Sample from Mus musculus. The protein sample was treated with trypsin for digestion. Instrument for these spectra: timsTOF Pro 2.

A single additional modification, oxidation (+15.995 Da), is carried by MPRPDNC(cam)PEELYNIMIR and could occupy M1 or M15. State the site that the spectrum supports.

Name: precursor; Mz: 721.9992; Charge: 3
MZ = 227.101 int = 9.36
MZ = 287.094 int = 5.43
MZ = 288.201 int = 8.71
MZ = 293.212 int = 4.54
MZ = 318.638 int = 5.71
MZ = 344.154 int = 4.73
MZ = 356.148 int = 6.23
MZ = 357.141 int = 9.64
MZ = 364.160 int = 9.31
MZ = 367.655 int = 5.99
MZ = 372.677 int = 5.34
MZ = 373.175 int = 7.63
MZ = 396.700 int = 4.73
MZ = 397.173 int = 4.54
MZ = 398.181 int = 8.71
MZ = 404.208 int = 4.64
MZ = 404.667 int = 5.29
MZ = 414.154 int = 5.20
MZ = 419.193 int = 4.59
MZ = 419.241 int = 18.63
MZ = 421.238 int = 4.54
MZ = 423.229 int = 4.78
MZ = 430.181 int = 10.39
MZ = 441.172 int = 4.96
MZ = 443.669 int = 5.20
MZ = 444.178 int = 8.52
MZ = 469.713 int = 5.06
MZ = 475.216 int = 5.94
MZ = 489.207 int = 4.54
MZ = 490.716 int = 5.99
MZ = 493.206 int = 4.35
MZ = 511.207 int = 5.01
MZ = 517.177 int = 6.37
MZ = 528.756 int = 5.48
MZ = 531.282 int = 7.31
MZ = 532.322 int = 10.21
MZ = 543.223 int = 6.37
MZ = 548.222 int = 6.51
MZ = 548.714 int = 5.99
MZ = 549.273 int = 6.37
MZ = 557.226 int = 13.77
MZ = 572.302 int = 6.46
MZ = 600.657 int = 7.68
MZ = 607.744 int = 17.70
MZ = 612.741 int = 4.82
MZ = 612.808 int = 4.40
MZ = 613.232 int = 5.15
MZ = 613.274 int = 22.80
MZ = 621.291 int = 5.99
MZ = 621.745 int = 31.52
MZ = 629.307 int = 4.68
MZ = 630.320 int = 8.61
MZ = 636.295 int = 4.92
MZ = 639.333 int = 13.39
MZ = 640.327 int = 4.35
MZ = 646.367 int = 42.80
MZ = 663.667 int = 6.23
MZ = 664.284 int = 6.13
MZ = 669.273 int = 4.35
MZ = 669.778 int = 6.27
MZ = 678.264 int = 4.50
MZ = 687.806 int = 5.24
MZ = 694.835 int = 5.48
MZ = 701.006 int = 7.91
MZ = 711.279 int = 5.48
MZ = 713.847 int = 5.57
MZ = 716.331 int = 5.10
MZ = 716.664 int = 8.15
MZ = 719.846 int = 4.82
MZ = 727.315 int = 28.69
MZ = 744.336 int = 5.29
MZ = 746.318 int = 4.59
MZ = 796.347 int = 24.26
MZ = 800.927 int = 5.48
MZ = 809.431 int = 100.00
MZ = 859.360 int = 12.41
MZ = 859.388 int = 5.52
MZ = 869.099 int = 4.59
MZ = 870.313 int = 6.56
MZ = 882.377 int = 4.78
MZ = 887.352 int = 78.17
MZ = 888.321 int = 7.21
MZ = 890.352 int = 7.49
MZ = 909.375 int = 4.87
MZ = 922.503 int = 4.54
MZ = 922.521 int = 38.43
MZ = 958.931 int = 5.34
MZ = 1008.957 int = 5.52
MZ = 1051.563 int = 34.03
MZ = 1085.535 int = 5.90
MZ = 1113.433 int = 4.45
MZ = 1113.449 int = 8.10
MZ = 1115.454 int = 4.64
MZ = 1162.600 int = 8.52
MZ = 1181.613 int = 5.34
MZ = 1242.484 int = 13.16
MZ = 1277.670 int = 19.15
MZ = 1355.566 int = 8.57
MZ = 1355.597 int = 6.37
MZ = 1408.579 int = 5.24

The site is M1, that is, M(ox)PRPDNC(cam)PEELYNIMIR. The fragment evidence, y5 at 646.367, y6 at 809.431 and b7 at 887.352, agrees with M1 but not with M15.

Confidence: secure, 99%
Identified fragments: 288.20 (y2), 419.24 (y3), 532.32 (y4), 646.37 (y5), 809.43 (y6), 922.52 (y7), 1051.56 (y8), 1277.67 (y10), 639.33 (y10^2), 613.27 (b5), 727.32 (b6), 364.16 (b6^2), 887.35 (b7), 444.18 (b7^2), 1113.45 (b9), 557.23 (b9^2), 1242.48 (b10), 621.75 (b10^2), 1355.57 (b11), 396.70 (y6-NH3^2), 1162.60 (y9-H2O), 630.32 (y10-H2O^2), 549.27 (b5-CH4SO), 870.31 (b7-NH3), 548.22 (b9-H2O^2), 548.71 (b9-NH3^2), 612.74 (b10-H2O^2), 613.23 (b10-NH3^2), 669.27 (b11-H2O^2), 669.78 (b11-NH3^2), 716.33 (prec-NH3^3), 227.10 (int(PE)), 716.66 (prec-NH3^3+i)